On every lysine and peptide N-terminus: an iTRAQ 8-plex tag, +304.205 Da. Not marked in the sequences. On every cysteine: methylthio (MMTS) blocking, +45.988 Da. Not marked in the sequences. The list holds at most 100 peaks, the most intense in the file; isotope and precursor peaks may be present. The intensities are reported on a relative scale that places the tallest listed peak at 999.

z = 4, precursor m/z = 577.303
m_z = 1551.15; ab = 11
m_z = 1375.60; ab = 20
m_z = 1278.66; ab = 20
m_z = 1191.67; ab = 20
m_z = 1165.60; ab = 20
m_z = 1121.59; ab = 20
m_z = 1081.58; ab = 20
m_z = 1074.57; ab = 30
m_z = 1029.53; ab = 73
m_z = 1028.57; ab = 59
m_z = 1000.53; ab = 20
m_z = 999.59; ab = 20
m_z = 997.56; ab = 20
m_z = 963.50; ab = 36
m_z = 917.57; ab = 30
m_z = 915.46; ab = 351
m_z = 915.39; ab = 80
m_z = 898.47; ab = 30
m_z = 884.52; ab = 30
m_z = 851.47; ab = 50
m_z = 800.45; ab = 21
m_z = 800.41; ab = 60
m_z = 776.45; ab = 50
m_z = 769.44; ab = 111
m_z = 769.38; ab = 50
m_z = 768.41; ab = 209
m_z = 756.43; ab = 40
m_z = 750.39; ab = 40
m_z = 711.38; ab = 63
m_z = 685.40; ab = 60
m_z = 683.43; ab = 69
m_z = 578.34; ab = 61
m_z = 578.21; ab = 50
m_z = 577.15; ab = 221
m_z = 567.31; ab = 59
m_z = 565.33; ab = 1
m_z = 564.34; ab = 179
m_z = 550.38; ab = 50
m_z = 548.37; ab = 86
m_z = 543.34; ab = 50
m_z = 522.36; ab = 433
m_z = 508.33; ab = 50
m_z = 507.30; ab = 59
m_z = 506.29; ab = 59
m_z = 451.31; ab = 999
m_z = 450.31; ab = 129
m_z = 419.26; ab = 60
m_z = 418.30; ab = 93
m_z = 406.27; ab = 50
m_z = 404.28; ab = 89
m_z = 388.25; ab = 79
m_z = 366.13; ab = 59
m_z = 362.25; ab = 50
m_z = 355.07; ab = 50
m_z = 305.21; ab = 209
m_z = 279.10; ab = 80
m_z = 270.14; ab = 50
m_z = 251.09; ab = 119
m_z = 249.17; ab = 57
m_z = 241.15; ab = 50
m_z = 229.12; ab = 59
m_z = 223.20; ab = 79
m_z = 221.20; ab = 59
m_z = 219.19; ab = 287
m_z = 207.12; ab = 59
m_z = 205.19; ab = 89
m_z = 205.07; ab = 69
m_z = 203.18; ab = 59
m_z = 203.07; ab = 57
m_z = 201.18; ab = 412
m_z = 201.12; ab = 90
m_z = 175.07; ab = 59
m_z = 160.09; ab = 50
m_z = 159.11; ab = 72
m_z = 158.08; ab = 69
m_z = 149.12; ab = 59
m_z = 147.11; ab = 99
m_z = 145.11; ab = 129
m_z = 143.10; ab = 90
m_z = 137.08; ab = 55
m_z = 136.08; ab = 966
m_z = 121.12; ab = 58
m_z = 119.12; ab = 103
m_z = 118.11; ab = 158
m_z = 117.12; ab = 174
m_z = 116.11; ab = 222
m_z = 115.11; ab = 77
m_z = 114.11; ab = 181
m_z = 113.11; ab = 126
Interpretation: TTGFGM(+15.99)IYDSLDYAK (0.99)
Formula: C90[13C]14H160N22[15N]2O32S; Calculated mass: 2305.1762 Da; Bonds covered: 8 of 14; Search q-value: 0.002; Organism: Homo sapiens; Observed mass: 2305.183 Da; Order not shown by the fragments: T1-T2, F4-G5, Y8-L11, D12-Y13
Matched peaks: {"451.31": "y1", "136.08": "immonium Y", "522.36": "y2", "915.46": "b6", "116.11": "reporter", "768.41": "b5", "114.11": "reporter", "564.34": "b3", "117.12": "reporter", "118.11": "reporter", "113.11": "reporter", "119.12": "reporter", "201.12": "int. SL", "279.10": "int. YD", "115.11": "reporter", "205.07": "int. GM(+15.99)", "366.13": "int. YDS", "507.30": "b2", "121.12": "reporter", "137.08": "immonium Y iso1", "800.45": "y4", "1278.66": "y8"}

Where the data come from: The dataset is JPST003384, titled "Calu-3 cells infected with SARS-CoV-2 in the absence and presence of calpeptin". The sample was sourced from Homo sapiens. Recorded for this sample: strain: Calu-3; material: cells. The protease here was trypsin. MS used: TripleTOF 5600.